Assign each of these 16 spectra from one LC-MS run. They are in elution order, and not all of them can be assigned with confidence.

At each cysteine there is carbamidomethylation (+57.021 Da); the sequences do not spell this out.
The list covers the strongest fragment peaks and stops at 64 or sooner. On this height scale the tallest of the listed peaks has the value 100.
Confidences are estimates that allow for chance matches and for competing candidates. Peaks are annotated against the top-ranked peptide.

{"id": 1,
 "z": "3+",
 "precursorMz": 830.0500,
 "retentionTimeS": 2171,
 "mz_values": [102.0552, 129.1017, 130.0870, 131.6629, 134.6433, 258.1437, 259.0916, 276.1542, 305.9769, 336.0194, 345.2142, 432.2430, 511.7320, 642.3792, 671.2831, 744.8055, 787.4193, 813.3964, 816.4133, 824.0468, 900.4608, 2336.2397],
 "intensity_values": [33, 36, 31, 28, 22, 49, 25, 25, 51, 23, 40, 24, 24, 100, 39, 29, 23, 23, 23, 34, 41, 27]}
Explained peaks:
m/z 642.3792: y6
m/z 258.1437: y2-18
m/z 900.4608: y8
m/z 671.2831: b12-18(2+)
m/z 129.1017: y1-18
m/z 102.0552: a1
m/z 130.0870: y1-17
m/z 744.8055: b13(2+)
m/z 276.1542: y2
m/z 259.0916: internal-EE
m/z 432.2430: y4
Candidate sequences:
  EGDEEKRGAEEEEVEEPLGVEK isolated at M+1 (weak)

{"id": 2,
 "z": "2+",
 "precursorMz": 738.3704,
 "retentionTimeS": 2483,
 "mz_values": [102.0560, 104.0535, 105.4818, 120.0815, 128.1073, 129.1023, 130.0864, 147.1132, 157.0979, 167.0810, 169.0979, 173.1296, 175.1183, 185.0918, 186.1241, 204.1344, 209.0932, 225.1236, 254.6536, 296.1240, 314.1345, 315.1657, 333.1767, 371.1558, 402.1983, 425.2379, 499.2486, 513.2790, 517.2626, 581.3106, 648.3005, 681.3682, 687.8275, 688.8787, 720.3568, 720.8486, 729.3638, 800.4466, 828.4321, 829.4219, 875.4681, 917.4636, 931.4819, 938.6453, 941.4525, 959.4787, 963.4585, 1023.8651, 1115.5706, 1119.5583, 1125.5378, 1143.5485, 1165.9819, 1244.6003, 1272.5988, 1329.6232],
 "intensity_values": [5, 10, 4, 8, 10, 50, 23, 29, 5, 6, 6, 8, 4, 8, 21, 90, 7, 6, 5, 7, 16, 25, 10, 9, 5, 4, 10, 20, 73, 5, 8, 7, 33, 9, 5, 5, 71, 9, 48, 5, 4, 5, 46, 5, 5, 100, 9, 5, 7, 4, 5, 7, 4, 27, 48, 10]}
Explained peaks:
m/z 959.4787: b8
m/z 204.1344: y2
m/z 517.2626: y5
m/z 729.3638: precursor-18(2+)
m/z 129.1023: y1-18
m/z 828.4321: b7
m/z 1272.5988: b11
m/z 931.4819: a8
m/z 147.1132: y1
m/z 1244.6003: a11
m/z 315.1657: y3-18
m/z 130.0864: y1-17
m/z 186.1241: y2-18
m/z 513.2790: b4
m/z 314.1345: internal-PSE
m/z 333.1767: y3
m/z 128.1073: a1
m/z 499.2486: y5-18
m/z 104.0535: imm M
m/z 1329.6232: b12
m/z 963.4585: y9
m/z 371.1558: internal-PSEG
m/z 120.0815: imm F
m/z 648.3005: y6
m/z 185.0918: internal-PS
m/z 296.1240: internal-PSE-18
m/z 1143.5485: b10
m/z 681.3682: b6
m/z 1115.5706: a10
m/z 169.0979: internal-PA
m/z 225.1236: b2-18
m/z 167.0810: internal-PS-18
m/z 1125.5378: b10-18
m/z 157.0979: internal-PS-28
m/z 941.4525: b8-18
m/z 102.0560: imm E
m/z 402.1983: y4-18
m/z 1119.5583: y10
Candidate sequences:
  (ac)-ISNRPAFMPSEGK (weak)
  (ac)-LSNRPAFMPSEGK (weak)
These differ only by I and L, which have the same mass.

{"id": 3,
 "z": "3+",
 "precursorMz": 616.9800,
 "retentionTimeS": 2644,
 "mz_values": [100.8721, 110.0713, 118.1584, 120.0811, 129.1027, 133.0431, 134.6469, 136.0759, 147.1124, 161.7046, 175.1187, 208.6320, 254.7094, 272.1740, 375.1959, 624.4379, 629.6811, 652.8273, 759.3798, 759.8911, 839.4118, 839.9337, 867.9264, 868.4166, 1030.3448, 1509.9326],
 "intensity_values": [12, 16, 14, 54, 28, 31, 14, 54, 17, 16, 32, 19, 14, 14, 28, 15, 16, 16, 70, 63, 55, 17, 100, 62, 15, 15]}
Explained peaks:
m/z 867.9264: y16(2+)
m/z 759.3798: y14(2+)
m/z 839.4118: y15(2+)
m/z 120.0811: imm F
m/z 175.1187: y1
m/z 133.0431: imm C(cam)
m/z 375.1959: y3
m/z 652.8273: y11(2+)
Candidate sequences:
  LGCGGVLTFREPADAER isolated at M+1 (strong)
Cleavages seen: 6 of 16 | Protein's organism: Homo sapiens

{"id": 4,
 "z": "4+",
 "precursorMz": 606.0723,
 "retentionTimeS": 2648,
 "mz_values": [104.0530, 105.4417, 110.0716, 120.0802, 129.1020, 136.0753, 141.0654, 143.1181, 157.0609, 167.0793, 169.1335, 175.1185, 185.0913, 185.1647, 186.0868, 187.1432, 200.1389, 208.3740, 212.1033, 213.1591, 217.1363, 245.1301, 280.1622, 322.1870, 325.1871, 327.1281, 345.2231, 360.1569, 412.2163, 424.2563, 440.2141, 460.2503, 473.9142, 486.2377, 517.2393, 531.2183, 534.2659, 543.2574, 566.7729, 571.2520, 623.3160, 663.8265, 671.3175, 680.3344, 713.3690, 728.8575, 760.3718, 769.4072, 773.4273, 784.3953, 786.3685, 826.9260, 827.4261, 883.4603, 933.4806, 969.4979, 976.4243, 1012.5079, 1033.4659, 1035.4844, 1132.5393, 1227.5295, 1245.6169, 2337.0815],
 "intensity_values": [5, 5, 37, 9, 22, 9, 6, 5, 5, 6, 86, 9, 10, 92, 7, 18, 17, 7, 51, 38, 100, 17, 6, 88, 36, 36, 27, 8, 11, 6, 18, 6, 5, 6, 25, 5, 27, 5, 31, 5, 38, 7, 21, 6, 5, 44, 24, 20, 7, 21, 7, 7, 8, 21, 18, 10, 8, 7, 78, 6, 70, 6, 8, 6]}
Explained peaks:
m/z 185.1647: a2
m/z 322.1870: y2
m/z 213.1591: b2
m/z 110.0716: imm H
m/z 534.2659: y4
m/z 517.2393: y4-17
m/z 671.3175: y5
m/z 769.4072: b8
m/z 933.4806: y16(2+)
m/z 175.1185: y1
m/z 120.0802: imm F
m/z 360.1569: internal-PDF
m/z 827.4261: y14(2+) 13C
m/z 1012.5079: y18(2+)
m/z 826.9260: y14(2+)
m/z 713.3690: y19(3+)
Candidate sequences:
  IVANSANVN(deam)GRENVVVIHPDFR (weak)
  IVANSANVNGREN(deam)VVVIHPDFR (very weak)
  IVANSAN(deam)VNGRENVVVIHPDFR (very weak)
Positional isomers that this scan does not fully resolve.

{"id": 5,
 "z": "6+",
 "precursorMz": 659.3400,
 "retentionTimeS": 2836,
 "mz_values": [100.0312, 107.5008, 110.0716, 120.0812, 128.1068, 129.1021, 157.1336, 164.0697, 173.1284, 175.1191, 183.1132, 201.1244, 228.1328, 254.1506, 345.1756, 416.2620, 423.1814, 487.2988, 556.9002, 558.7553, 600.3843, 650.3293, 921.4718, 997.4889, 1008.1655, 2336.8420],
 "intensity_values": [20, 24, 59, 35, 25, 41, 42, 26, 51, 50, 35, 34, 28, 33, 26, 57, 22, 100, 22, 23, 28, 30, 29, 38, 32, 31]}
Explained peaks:
m/z 487.2988: y5
m/z 110.0716: imm H
m/z 416.2620: y4
m/z 173.1284: a2
m/z 175.1191: y1
m/z 183.1132: b2-18
m/z 201.1244: b2
m/z 254.1506: b3-18
m/z 600.3843: y6
m/z 345.1756: internal-AATT
Candidate sequences:
  VTALEQASEPPRPAEHLEPSHDAGREEAATTALAGLAR isolated at M+2 (weak)

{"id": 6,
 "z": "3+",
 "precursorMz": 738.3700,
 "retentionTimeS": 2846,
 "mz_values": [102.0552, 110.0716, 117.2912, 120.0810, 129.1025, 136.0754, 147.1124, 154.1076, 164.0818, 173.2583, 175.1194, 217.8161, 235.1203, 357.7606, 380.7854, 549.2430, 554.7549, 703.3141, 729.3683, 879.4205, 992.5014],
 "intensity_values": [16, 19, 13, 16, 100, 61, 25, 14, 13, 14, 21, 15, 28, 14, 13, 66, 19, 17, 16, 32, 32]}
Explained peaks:
m/z 129.1025: y1-18
m/z 549.2430: b5
m/z 136.0754: imm Y
m/z 879.4205: y8
m/z 992.5014: y9
m/z 235.1203: b2
m/z 147.1124: y1
m/z 554.7549: b10(2+)
m/z 110.0716: imm H
m/z 703.3141: b7
m/z 102.0552: imm E
m/z 164.0818: b1
Candidate sequences:
  (+26)-HAAENPGKYNILGTNTIMDK (weak)

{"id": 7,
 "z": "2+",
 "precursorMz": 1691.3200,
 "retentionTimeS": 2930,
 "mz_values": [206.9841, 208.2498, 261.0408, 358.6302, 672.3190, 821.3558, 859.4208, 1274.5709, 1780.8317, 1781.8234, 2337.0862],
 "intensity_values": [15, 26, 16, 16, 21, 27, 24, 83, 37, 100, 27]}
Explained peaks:
m/z 1781.8234: y16 13C
m/z 1274.5709: y11
m/z 1780.8317: y16
m/z 821.3558: y7
m/z 672.3190: b7
Candidate sequences:
  APVSSTESVIQSNTPTPPPSQPLNETAEEESR isolated at M+2 (weak)
  APVSSTESVIQSN(deam)TPTPPPSQPLNETAEEESR isolated at M+1 (very weak)
Either deamidation, or the instrument picked a heavier isotope.

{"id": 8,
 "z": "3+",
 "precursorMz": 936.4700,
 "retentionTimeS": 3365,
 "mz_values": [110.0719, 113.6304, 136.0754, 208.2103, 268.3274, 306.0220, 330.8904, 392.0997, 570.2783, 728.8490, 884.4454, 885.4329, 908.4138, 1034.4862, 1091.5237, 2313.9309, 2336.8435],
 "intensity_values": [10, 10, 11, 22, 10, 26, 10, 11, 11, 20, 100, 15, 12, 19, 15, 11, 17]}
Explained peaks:
m/z 884.4454: y15(2+)
m/z 728.8490: y12(2+)
m/z 1034.4862: y19(2+)
m/z 1091.5237: y20(2+)
m/z 570.2783: y9(2+)
m/z 136.0754: imm Y
Candidate sequences:
  GNILNLNGAGDPLTPGYPANEYAYRR isolated at M+1 (weak)
  GN(deam)ILNLNGAGDPLTPGYPANEYAYRR (very weak)
Either deamidation, or the instrument picked a heavier isotope.

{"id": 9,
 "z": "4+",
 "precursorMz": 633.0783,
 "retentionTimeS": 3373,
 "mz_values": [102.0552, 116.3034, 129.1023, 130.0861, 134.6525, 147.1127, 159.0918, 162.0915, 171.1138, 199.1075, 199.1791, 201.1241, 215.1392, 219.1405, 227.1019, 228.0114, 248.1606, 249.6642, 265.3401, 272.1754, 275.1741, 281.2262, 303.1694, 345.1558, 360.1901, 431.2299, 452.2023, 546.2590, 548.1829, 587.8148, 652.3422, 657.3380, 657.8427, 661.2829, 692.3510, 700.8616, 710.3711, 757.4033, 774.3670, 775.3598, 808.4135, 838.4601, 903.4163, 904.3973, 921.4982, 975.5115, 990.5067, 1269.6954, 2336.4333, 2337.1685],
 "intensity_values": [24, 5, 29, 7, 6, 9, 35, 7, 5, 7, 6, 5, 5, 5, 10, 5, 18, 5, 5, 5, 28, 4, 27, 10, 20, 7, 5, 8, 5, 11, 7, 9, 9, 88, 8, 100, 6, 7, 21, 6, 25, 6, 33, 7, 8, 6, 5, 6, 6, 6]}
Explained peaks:
m/z 700.8616: y12(2+)
m/z 661.2829: b6
m/z 903.4163: b8
m/z 129.1023: y1-18
m/z 275.1741: a2
m/z 303.1694: b2
m/z 102.0552: imm E
m/z 774.3670: b7
m/z 360.1901: b3
m/z 248.1606: y2
m/z 587.8148: y10(2+)
m/z 227.1019: internal-PE
m/z 147.1127: y1
m/z 546.2590: b5
m/z 130.0861: y1-17
m/z 431.2299: b4
m/z 757.4033: y13(2+)
m/z 652.3422: y11(2+)
m/z 199.1075: internal-PE-28
m/z 710.3711: y6
m/z 838.4601: y7
Candidate sequences:
  (+26)-IYGADDIELLPEAQHKAEVYTK (strong)
Cleavages seen: 15 of 21 | Protein's organism: Homo sapiens

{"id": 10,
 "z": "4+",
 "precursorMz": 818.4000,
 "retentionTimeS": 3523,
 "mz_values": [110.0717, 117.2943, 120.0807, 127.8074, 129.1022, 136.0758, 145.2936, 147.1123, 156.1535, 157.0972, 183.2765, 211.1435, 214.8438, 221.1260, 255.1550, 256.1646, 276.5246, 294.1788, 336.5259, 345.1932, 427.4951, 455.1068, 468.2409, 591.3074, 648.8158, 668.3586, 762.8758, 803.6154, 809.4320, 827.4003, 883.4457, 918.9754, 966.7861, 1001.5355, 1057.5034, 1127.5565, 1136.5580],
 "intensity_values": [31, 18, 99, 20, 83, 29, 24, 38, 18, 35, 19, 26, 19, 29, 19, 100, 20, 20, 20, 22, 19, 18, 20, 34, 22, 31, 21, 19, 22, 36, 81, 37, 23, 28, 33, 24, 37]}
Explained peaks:
m/z 256.1646: b3
m/z 120.0807: imm F
m/z 129.1022: a2
m/z 883.4457: y15(2+)
m/z 147.1123: y1
m/z 918.9754: y16(2+)
m/z 157.0972: b2
m/z 591.3074: y10(2+)
m/z 1057.5034: y28(3+)
m/z 668.3586: y6
m/z 110.0717: imm H
m/z 136.0758: imm Y
m/z 1127.5565: y20-17(2+)
m/z 648.8158: y11(2+)
m/z 762.8758: y13(2+)
m/z 468.2409: y4
m/z 294.1788: y2
Candidate sequences:
  VGVVQYSHEGTFEAIQLDDERIDSLSSFK isolated at M+1 (weak)
  VGVVQ(deam)YSHEGTFEAIQLDDERIDSLSSFK (very weak)
  VGVVQYSHEGTFEAIQ(deam)LDDERIDSLSSFK (very weak)

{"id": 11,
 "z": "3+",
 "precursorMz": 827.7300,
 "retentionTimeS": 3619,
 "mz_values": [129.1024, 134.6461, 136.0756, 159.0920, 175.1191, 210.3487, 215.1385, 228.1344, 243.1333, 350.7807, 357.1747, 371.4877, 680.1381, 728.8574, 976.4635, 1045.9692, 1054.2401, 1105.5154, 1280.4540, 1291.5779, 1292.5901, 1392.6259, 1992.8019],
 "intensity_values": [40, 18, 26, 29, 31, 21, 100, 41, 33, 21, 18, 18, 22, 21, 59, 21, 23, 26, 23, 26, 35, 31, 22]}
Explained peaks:
m/z 215.1385: a2
m/z 976.4635: y8
m/z 1292.5901: y10 13C
m/z 243.1333: b2
m/z 175.1191: y1
m/z 1392.6259: y11
m/z 159.0920: imm W
m/z 136.0756: imm Y
m/z 1105.5154: y9
m/z 1291.5779: y10
m/z 357.1747: internal-IQD
Candidate sequences:
  ELLN(deam)VIQDYTWEDNSDEKIR (moderate)
  ELLNVIQDYTWEDNSDEKIR isolated at M+1 (very weak)
  ELLNVIQ(deam)DYTWEDNSDEKIR (very weak)
Either deamidation, or the instrument picked a heavier isotope.
Protein's organism: Homo sapiens

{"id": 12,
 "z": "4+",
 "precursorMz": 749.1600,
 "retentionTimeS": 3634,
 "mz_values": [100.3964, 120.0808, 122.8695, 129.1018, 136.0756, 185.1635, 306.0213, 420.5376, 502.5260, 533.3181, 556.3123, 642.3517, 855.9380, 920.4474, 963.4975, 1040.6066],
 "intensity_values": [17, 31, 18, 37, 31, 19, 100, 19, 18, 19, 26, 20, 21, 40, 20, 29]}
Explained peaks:
m/z 920.4474: b15(2+)
m/z 129.1018: y1-18
m/z 1040.6066: y10
m/z 556.3123: b9(2+)
m/z 855.9380: b14(2+)
m/z 642.3517: y6
Candidate sequences:
  LKRPLKMEDPVCENEILATLHAISSK isolated at M+1 (weak)

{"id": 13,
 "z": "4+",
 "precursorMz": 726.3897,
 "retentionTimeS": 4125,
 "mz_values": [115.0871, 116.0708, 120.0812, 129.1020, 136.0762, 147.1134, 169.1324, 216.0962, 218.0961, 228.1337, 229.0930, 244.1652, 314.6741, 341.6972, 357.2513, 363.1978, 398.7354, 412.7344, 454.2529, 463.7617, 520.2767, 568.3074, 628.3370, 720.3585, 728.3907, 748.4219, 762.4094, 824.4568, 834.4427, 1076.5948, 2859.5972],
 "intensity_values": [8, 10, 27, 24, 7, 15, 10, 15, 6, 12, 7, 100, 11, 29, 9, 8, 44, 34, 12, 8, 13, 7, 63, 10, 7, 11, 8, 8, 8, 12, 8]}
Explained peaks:
m/z 244.1652: y2
m/z 129.1020: y1-18
m/z 147.1134: y1
m/z 357.2513: y3
m/z 824.4568: b7
m/z 762.4094: b14(2+)
m/z 136.0762: imm Y
Candidate sequences:
  LWLNISPGKDVNADTILHYHQELPK isolated at M+1 (weak)
  LWLN(deam)ISPGKDVNADTILHYHQELPK (very weak)
Either deamidation, or the instrument picked a heavier isotope.

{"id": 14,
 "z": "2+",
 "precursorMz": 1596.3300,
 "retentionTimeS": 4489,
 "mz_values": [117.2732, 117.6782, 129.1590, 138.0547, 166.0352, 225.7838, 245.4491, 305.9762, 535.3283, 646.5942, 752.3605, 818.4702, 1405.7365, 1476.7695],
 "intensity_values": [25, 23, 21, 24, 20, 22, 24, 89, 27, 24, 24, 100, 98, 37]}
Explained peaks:
m/z 818.4702: y7
m/z 1405.7365: y12
m/z 1476.7695: y13
m/z 535.3283: y4
Candidate sequences:
  EQGVLTGMNETSAVIIAAPQNFTPSVIFQK isolated at M+1 (weak)
  EQGVLTGMN(deam)ETSAVIIAAPQNFTPSVIFQK (very weak)
Either deamidation, or the instrument picked a heavier isotope.

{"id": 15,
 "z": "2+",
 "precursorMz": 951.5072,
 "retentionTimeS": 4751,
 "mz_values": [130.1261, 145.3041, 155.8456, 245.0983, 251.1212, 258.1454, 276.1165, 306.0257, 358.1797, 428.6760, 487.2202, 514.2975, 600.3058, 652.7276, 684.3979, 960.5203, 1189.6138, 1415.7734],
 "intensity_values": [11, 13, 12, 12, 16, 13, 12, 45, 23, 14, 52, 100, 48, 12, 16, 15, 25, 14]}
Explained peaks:
m/z 514.2975: y4
m/z 487.2202: b4
m/z 600.3058: b5
m/z 1189.6138: y10
m/z 358.1797: b3
m/z 684.3979: y6
m/z 960.5203: y8
m/z 1415.7734: y12
m/z 245.0983: b2
Candidate sequences:
  (+26)-M(ox)ALELLTQEFGIPIER (strong)
Cleavages seen: 8 of 15 | Protein's organism: Homo sapiens

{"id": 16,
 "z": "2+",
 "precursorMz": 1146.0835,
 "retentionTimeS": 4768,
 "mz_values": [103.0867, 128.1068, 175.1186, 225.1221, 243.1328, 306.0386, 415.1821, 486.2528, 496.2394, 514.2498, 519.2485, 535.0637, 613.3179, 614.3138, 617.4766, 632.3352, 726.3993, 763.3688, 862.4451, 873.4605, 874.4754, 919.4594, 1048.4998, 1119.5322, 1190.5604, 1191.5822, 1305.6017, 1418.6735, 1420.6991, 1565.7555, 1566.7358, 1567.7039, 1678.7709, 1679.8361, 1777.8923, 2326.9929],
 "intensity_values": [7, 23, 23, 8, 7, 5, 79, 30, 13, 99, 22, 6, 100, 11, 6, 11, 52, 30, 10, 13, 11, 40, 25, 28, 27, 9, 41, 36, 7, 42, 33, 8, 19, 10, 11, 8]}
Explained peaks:
m/z 613.3179: b6
m/z 514.2498: b5
m/z 415.1821: b4
m/z 726.3993: b7
m/z 1565.7555: y14
m/z 1305.6017: y12
m/z 919.4594: y8
m/z 1418.6735: y13
m/z 486.2528: a5
m/z 763.3688: y6
m/z 1119.5322: y10
m/z 1190.5604: y11
m/z 1048.4998: y9
m/z 128.1068: a1
m/z 175.1186: y1
m/z 519.2485: y4
m/z 873.4605: b8
m/z 496.2394: b5-18
m/z 632.3352: y5
m/z 1777.8923: y16
m/z 614.3138: y5-18
m/z 862.4451: y7
m/z 225.1221: b2-18
m/z 243.1328: b2
Candidate sequences:
  (ac)-ISDGVVLFIDAAEGVMLNTER (strong)
Cleavages seen: 16 of 20 | Protein's organism: Homo sapiens

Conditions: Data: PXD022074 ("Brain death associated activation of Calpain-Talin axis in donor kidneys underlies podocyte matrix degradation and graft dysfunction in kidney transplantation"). The sample comes from Homo sapiens. Experimental condition: run type: fraction series; material: kidney cortex biopsy, pooled; fraction: gel slice 07. Enzyme used for proteolysis: trypsin. The peptides were measured on Q Exactive HF.